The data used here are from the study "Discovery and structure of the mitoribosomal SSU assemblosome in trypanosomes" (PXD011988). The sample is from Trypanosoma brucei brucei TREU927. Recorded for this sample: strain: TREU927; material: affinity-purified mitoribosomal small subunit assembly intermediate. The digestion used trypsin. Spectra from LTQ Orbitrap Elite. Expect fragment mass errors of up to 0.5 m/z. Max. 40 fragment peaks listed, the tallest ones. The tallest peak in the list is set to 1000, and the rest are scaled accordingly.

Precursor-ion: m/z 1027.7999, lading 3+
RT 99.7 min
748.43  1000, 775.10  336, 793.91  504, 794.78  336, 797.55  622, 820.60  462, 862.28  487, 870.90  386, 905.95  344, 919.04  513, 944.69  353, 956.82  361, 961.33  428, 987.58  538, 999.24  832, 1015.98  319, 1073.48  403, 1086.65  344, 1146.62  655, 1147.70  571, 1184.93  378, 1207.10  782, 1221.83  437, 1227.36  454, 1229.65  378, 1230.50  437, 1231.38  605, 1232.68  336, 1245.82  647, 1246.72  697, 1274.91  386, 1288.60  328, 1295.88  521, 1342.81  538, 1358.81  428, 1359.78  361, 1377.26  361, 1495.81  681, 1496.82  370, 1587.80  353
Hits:
1. SQLYMGPDLADLEDHLVDSFTSYLSAR, carrying a calcium ion in place of two protons (+37.947 Da) at an undetermined site (low)
Ion assignments: {"y_13 2+": 748.43, "b_14 2+": 793.91, "y_7": 797.55, "y_15 2+": 870.90, "b_16 2+": 919.04, "y_8": 944.69, "b_9-H2O": 987.58, "y_26 3+": 999.24, "y_10": 1146.62, "y_10 isotope": 1147.70, "b_11": 1229.65, "y_22 2+": 1230.50, "y_11": 1245.82, "y_23 2+": 1295.88, "y_12": 1358.81, "y_12 isotope": 1359.78, "y_24 2+": 1377.26, "y_13": 1495.81, "y_13 isotope": 1496.82}